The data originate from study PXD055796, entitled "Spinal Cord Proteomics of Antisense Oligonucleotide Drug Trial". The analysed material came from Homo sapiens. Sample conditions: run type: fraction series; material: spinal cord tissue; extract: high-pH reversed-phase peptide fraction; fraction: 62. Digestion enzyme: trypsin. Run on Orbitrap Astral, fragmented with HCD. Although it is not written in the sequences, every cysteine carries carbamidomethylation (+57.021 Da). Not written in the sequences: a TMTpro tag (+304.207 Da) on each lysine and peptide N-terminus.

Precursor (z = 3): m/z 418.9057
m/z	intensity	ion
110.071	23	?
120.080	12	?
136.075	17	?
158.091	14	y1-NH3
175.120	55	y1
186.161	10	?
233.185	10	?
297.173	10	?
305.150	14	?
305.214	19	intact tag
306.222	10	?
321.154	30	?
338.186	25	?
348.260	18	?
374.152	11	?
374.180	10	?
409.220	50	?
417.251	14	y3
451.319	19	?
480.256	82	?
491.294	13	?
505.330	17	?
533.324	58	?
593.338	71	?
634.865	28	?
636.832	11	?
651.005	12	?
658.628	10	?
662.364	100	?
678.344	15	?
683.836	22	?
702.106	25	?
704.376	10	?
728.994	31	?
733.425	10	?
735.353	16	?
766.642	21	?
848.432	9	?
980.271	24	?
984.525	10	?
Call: M[+15.9949]TTAILER
P(correct): 50%
Other candidates: YQELLER [10%]